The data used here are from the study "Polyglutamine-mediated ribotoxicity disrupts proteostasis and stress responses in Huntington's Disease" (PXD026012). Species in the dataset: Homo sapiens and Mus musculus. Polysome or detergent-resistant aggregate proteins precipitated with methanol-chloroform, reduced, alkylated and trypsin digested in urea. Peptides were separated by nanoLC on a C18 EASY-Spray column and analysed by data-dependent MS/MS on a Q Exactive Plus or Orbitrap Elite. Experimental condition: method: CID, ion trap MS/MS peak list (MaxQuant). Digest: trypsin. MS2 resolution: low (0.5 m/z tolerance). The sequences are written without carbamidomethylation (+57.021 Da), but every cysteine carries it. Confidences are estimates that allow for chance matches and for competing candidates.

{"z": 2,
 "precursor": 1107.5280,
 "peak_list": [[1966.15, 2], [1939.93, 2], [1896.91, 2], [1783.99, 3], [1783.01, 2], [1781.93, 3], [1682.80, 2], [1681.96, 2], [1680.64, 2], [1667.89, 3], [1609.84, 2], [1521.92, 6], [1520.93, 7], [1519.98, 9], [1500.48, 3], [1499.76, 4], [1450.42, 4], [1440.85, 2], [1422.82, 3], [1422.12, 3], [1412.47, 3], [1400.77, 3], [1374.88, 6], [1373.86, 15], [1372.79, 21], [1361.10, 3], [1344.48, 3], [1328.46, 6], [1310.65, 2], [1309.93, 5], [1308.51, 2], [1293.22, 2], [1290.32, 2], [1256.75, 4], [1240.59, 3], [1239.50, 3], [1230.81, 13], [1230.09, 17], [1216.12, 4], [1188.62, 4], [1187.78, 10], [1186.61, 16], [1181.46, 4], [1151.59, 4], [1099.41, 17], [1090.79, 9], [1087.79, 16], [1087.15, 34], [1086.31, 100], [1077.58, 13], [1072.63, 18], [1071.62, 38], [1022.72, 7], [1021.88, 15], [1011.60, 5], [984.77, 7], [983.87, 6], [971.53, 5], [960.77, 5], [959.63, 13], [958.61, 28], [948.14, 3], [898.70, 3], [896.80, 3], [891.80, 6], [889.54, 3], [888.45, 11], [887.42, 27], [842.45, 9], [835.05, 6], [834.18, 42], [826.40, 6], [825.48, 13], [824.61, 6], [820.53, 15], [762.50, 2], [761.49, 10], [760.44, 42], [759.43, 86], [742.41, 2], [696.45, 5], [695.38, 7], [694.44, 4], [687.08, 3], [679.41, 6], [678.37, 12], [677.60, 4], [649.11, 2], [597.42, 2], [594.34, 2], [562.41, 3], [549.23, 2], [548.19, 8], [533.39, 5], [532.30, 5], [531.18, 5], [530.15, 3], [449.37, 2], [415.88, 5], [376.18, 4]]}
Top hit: (+43.01)-EFLDFFWDIAKPEQETR (85%); else something unlisted (15%)
Mods: carbamylation on the N-terminus
Molecular formula: C103H144N24O31
Explained intensity: 49%
Bonds covered: 11 of 16
Species: Homo sapiens
Observed mass: 2213.041 Da
Residues the ladder does not order: L3-D4, P12-E13, Q14-R17
Assignments: 759.43 (y_6), 887.42 (y_7), 958.61 (y_8), 1071.62 (y_9), 1186.61 (y_10), 1372.79 (y_11), 687.08 (y_11 2+), 1519.98 (y_12), 834.18 (y_13 2+), 948.14 (y_15 2+), 1021.88 (y_16 2+), 548.19 (b_4), 695.38 (b_5), 842.45 (b_6), 1256.75 (b_9), 1681.96 (b_13), 742.41 (y_6-NH3), 530.15 (b_4-H2O), 1099.41 (precursor-NH3 2+), 549.23 (b_4 isotope), 760.44 (y_6 isotope), 888.45 (y_7 isotope), 959.63 (y_8 isotope), 1072.63 (y_9 isotope), 1187.78 (y_10 isotope), 1373.86 (y_11 isotope), 1520.93 (y_12 isotope), 1682.80 (b_13 isotope)